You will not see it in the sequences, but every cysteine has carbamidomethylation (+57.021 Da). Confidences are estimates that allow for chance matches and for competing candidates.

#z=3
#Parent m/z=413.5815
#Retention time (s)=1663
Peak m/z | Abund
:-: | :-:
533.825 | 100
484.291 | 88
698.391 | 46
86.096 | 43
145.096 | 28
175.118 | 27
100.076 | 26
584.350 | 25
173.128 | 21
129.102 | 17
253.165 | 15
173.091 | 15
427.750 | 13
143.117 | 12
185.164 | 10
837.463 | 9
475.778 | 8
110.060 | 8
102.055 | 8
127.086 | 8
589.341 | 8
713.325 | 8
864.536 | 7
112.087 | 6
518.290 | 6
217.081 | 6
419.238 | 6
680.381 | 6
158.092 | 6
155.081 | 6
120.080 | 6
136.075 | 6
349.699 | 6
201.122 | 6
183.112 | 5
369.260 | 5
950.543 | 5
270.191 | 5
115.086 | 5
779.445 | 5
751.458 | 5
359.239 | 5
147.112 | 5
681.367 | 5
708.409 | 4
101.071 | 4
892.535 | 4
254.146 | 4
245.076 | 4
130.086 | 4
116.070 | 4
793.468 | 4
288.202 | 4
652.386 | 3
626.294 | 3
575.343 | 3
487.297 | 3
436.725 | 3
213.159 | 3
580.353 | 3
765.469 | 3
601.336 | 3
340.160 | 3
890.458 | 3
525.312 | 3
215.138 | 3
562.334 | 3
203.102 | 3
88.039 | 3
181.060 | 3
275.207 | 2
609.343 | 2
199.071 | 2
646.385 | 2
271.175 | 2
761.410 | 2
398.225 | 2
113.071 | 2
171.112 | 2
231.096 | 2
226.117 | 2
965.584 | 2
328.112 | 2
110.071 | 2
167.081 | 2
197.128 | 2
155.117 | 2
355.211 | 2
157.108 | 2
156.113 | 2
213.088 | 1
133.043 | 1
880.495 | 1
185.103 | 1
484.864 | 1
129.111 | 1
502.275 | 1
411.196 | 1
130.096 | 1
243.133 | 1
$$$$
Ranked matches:
#1 ATVIRPNQAIR | 99%
Modifications: none | Precursor mass error: -2.3 ppm | Backbone bonds with an ion: 10 of 10 | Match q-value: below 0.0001
Ions assigned: y1 at 175.118 | y2 at 288.202 | y3 at 359.239 | y4 at 487.297 | y5 at 601.336 | y6 at 698.391 | y6(2+) at 349.699 | y7(2+) at 427.750 | y8(2+) at 484.291 | y9(2+) at 533.825 | y10(2+) at 584.350 | b2 at 173.091 | b5(2+) at 271.175 | b8 at 880.495 | y1-18 at 157.108 | y1-17 at 158.092 | y2-18 at 270.191 | y6-17 at 681.367 | y7-17 at 837.463 | y7-17(2+) at 419.238 | y8-17 at 950.543 | y8-17(2+) at 475.778 | y9-17(2+) at 525.312 | y10-18(2+) at 575.343 | b2-18 at 155.081 | b3-18 at 254.146 | a2 at 145.096 | int. TV-28 at 173.128 | int. TV-18 at 183.112 | int. VI-28 at 185.164 | int. TV at 201.122 | int. VI at 213.159 | int. PNQ at 340.160 | int. VIR at 369.260 | int. PNQA at 411.196 | imm L/I at 86.096 | imm Q at 101.071 | imm R-17 at 112.087 | imm R at 129.111

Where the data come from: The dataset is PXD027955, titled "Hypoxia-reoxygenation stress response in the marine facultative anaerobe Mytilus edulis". The sample was obtained from Mytilus edulis. The sample: material: digestive gland mitochondria; extract: phosphoprotein enrichment; treatment: normoxic control. The digesting enzyme was trypsin. Instrument | Q Exactive.